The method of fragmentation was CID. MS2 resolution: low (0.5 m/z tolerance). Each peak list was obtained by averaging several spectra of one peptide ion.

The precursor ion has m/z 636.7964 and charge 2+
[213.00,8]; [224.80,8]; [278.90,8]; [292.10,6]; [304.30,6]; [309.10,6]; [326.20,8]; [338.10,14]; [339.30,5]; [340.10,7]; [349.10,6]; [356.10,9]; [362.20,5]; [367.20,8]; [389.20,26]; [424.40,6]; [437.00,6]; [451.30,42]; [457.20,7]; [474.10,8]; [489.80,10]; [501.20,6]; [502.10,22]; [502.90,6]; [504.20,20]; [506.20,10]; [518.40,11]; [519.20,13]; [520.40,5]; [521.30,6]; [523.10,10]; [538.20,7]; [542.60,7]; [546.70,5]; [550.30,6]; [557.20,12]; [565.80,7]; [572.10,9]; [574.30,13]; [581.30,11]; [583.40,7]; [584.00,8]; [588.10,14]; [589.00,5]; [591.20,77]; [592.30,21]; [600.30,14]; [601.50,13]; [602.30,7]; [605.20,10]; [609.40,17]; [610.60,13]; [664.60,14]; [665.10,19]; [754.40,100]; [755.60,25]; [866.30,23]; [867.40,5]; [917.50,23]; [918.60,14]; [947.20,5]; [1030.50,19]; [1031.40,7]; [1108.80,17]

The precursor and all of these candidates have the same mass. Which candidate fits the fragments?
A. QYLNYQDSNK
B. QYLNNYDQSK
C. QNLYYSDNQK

Best fit: C

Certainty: 0.99
Assigned peaks:
* 338.10 = b3-H2O
* 356.10 = b3
* 389.20 = y3
* 501.20 = b4-H2O
* 504.20 = y4
* 519.20 = b4
* 591.20 = y5
* 592.30 = y5 iso1
* 754.40 = y6
* 755.60 = y6 iso1
* 866.30 = b7-H2O
* 917.50 = y7
* 918.60 = y7 iso1
* 1030.50 = y8
* 1031.40 = y8 iso1